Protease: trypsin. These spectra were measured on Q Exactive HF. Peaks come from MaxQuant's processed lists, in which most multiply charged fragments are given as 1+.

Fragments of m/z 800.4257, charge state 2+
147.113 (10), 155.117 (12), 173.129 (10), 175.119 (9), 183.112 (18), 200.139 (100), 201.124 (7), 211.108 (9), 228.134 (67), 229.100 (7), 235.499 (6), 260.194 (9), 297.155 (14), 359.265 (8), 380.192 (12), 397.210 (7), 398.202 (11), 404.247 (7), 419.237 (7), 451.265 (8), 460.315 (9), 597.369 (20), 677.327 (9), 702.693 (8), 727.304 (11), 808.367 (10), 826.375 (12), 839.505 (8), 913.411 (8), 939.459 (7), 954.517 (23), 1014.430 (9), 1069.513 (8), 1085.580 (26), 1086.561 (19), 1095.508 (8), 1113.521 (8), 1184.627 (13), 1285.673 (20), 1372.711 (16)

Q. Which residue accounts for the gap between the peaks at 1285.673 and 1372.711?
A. Spacing 87.038 -> serine (S), residue mass 87.032.

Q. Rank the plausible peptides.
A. NLSTVMDEIHTVLK, probability 99%

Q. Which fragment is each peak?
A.
147.11,y1
173.13,int(LS-CO)
183.11,int(LS-H2O)
200.14,a2
201.12,int(LS)
211.11,b2-NH3
228.13,b2
260.19,y2
297.16,b3-H2O
359.27,y3
380.19,int(EIH)
398.20,b4-H2O
451.27,int(IHTV)
460.32,y4
597.37,y5
839.51,y7
954.52,y8
1085.58,y9
1184.63,y10
1285.67,y11
1372.71,y12

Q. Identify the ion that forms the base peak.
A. Peak m/z 200.139 -> a2: the first 2 residues (NL), charge 1+, minus CO.

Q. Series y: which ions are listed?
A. y1, y2, y3, y4, y5, y7, y8, y9, y10, y11 and y12.

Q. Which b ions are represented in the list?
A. b2.

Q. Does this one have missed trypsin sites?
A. None present.